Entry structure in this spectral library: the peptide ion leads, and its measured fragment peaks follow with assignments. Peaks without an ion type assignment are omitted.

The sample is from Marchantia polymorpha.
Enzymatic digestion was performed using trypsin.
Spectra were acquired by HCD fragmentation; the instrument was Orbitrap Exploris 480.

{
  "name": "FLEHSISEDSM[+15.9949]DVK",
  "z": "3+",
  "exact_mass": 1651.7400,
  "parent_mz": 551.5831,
  "moz": [120.081, 129.102, 130.086, 147.113, 189.087, 199.071, 217.082, 225.098, 233.165, 246.181, 249.098, 261.159, 267.109, 307.650, 336.130, 350.102, 354.140, 361.207, 380.191, 465.129, 467.225, 527.262, 531.276, 595.275, 614.294, 632.280, 646.303, 709.366, 710.302, 775.348, 796.392, 821.339, 839.344, 862.376, 908.367, 926.376, 1062.489, 1126.492],
  "intensity": [999, 100, 72, 132, 151, 30, 52, 44, 251, 166, 59, 47, 173, 31, 67, 53, 54, 56, 55, 41, 47, 55, 79, 113, 105, 32, 117, 39, 135, 45, 40, 29, 57, 85, 29, 109, 47, 49],
  "ann": ["imm(F)", "y1-18", "y1-17", "y1", "SE-28 internal", "SE-18 internal", "SE internal", "HS internal", "a2", "y2", "EH-18 internal", "b2", "EH internal", "b5^2", "EHS-18 internal", "DSM[+15.9949] internal", "EHS internal", "y3", "LEH internal", "DSM[+15.9949]D internal", "LEHS internal", "b4", "y5-64", "y5", "b5", "y11^2", "y6-64", "b6-18", "y6", "y7-64", "b7-18", "y7-18", "y7", "y8-64", "y8-18", "y8", "y10-64", "y10"]
}
Probability: 90%

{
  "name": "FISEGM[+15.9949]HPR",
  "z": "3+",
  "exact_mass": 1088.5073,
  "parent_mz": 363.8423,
  "moz": [120.081, 173.128, 175.119, 189.087, 201.123, 205.119, 217.082, 233.164, 255.145, 261.159, 272.171, 274.103, 275.148, 278.636, 307.147, 371.668, 383.184, 392.204, 409.230, 415.185, 421.141, 492.267, 549.289, 556.267, 596.258, 613.286, 678.333, 742.328, 765.361, 812.338, 829.359],
  "intensity": [999, 31, 58, 243, 20, 35, 90, 325, 26, 15, 276, 59, 40, 13, 56, 21, 77, 11, 96, 74, 12, 23, 264, 17, 13, 180, 61, 45, 83, 13, 66],
  "ann": ["imm(F)", "IS-28 internal", "y1", "SE-28 internal", "IS internal", "y3^2", "SE internal", "a2", "y2-17", "b2", "y2", "SEG internal", "y5-64^2", "y4^2", "y5^2", "y6^2", "y7-64^2", "y3-17", "y3", "y7^2", "SEGM[+15.9949] internal", "y4-64", "y5-64", "y4", "y5-17", "y5", "y6-64", "y6", "y7-64", "y7-17", "y7"]
}
Probability: 99%

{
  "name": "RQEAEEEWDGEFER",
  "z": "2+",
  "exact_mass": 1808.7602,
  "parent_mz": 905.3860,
  "moz": [120.080, 157.108, 159.091, 175.119, 277.118, 285.168, 287.134, 304.162, 414.207, 434.201, 451.229, 485.246, 614.287, 637.292, 715.338, 743.330, 752.318, 844.375, 855.350, 872.378, 896.379, 896.873, 938.398, 1058.446, 1067.439, 1156.454, 1173.478, 1196.481, 1230.503, 1325.524, 1331.548, 1341.537, 1342.515, 1359.543, 1396.561, 1506.619, 1507.587, 1525.599, 1607.663, 1635.659, 1653.665],
  "intensity": [101, 171, 41, 439, 54, 33, 56, 33, 105, 86, 191, 34, 102, 999, 28, 150, 47, 29, 47, 170, 197, 943, 148, 71, 99, 150, 817, 107, 73, 43, 77, 26, 47, 231, 102, 45, 33, 88, 94, 168, 165],
  "ann": ["imm(F)", "y1-18", "imm(W)", "y1", "EF internal", "b2", "y2-17", "y2", "b3", "y3-17", "y3", "b4", "b5", "y5", "a6", "b6", "y6", "a7", "b7-17", "b7", "precursor-18^2", "precursor-17^2", "y7", "b8", "y8", "b9-17", "b9", "y9", "b10", "y10", "a11", "b11-18", "b11-17", "b11", "y11", "b12", "y12-18", "y12", "a13", "b13", "y13"]
}
Probability: 99%

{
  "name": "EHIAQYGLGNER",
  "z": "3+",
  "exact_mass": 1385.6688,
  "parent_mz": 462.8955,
  "moz": [136.075, 143.118, 158.092, 171.113, 172.071, 175.119, 200.102, 221.091, 223.155, 249.098, 251.150, 267.108, 287.135, 290.147, 294.658, 301.113, 304.160, 313.187, 362.182, 380.192, 401.176, 418.203, 433.218, 450.244, 451.228, 457.214, 458.198, 475.225, 551.293, 561.276, 571.282, 579.287, 588.309, 628.304, 645.330, 742.351, 781.362, 782.345, 799.371, 808.392],
  "intensity": [999, 111, 31, 31, 33, 167, 15, 16, 17, 154, 21, 330, 34, 23, 13, 16, 33, 16, 98, 248, 28, 64, 70, 50, 162, 14, 54, 895, 34, 61, 23, 259, 294, 24, 412, 14, 19, 39, 78, 80],
  "ann": ["imm(Y)", "GL-28 internal", "y1-17", "GL internal", "GN internal", "y1", "AQ internal", "YG internal", "HI-28 internal", "b2-18", "HI internal", "b2", "y2-17", "b5^2", "y5^2", "GNE internal", "y2", "IAQ internal", "b3-18", "b3", "y3-17", "y3", "b4-18", "HIAQ internal", "b4", "y4-18", "y4-17", "y4", "a5", "b5-18", "y5-17", "b5", "y5", "y6-17", "y6", "b6", "b7-18", "b7-17", "b7", "y7"]
}
Probability: 99%